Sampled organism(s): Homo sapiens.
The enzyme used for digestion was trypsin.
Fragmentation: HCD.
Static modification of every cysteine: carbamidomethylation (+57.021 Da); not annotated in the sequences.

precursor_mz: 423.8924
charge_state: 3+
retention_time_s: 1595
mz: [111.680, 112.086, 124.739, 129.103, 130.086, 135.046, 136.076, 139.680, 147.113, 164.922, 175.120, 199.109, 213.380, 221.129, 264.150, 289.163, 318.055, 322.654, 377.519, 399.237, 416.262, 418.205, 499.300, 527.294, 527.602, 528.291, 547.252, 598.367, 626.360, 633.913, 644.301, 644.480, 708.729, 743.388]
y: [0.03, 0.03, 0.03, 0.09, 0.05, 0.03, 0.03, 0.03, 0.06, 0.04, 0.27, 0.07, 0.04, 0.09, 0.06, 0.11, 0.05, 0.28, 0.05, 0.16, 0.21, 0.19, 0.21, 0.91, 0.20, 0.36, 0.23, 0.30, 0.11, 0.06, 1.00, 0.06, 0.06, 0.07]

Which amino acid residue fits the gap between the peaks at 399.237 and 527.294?
The separation is 128.057, consistent with glutamine (Q) at residue mass 128.059.

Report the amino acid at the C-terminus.
Arginine [R].

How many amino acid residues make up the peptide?
Length: 10 residues.

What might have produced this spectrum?
- RELQVPEENR (99%)

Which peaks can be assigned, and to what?
175.12 y1 +R, 289.16 y2 +N, 418.21 y3 +E, 547.25 y4 +E, 644.30 y5 +P, 322.65 y5++, 399.24 b3 +REL, 527.29 b4 +Q, 264.15 b4++, 626.36 b5 +V, 499.30 a4, 598.37 a5, 112.09 immonium R-NH3

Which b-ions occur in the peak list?
b3, b4 and b5.